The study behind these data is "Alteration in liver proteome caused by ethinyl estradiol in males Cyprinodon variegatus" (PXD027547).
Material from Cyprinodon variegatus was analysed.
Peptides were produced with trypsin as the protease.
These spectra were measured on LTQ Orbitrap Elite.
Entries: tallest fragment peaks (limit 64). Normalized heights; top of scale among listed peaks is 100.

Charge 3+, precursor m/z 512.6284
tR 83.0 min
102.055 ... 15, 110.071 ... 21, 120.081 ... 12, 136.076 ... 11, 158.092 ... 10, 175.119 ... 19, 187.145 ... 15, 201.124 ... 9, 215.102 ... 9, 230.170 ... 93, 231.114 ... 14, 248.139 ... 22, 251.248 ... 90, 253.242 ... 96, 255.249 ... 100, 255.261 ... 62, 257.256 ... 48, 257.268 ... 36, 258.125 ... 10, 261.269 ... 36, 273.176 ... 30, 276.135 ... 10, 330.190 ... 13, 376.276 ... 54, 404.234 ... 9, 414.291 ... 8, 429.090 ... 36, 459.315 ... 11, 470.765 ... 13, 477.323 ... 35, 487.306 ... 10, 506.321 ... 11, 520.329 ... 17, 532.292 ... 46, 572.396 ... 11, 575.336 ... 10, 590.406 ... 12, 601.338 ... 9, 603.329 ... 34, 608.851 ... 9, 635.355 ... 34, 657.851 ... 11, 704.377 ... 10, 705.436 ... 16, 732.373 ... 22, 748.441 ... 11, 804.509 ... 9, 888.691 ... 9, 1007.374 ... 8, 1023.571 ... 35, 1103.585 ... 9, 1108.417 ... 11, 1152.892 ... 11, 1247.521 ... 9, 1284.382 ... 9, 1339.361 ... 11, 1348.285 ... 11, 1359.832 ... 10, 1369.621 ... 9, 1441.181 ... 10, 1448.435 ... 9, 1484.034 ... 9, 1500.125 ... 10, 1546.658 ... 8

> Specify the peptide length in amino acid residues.
It has 10 residues.

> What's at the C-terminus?
K = lysine.

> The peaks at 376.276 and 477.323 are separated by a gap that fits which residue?
The gap comes to 101.047. The residue that fits is threonine (T), residue mass 101.048.

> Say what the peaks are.
102.06 = imm(E) | 230.17 = whole tag | 376.28 = y1+ | 404.23 = b2+ | 459.32 = y2-H2O+ | 477.32 = y2+ | 532.29 = b3+ | 572.40 = y3-H2O+ | 575.34 = a4+ | 590.41 = y3+ | 601.34 = y9-H2O++ | 603.33 = b4+ | 704.38 = a5+ | 705.44 = y4+ | 732.37 = b5+ | 804.51 = y5+

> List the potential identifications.
#1 [TMT6plex]-SSQAEVDLTK[TMT6plex] (99%)